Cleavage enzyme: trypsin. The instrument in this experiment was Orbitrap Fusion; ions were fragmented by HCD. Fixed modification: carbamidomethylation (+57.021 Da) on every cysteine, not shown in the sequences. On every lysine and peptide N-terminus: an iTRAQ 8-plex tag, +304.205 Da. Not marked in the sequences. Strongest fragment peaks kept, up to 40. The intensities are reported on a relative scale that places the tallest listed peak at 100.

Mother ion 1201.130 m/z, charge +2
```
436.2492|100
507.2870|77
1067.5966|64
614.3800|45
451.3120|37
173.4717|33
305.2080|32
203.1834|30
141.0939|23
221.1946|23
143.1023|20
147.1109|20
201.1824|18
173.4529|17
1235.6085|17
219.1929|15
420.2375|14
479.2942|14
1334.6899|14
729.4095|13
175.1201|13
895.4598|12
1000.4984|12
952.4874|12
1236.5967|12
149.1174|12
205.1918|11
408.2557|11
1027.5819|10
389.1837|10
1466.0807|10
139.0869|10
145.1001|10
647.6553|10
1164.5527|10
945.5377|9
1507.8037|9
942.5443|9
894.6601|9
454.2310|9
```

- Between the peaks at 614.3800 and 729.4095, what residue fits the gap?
  The observed gap, 115.0295, agrees with the residue mass of aspartate (D), 115.0269.

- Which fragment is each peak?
  451.3120 [y1 +K] | 614.3800 [y2 +Y] | 729.4095 [y3 +D] | 1067.5966 [y7] | 436.2492 [b1 +M] | 507.2870 [b2 +A] | 895.4598 [b5 +PYQ] | 952.4874 [b6 +G] | 1164.5527 [b8 +PD] | 1235.6085 [b9 +A] | 1334.6899 [b10 +V] | 408.2557 [a1] | 479.2942 [a2]

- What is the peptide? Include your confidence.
  MAPYQGPDAVPGALDYK
Est. probability: 0.99
Lower-ranked matches: n/a

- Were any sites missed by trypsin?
  Missed cleavages: none.

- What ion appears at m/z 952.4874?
  m/z 952.4874 is due to b6, that is, the first 6 residues (MAPYQG), charge 1+.

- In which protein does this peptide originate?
  Actinin, alpha 4 (ACTN4, A0A0B8S0C5), residues 883 to 899.

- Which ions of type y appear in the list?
  y1, y2, y3 and y7.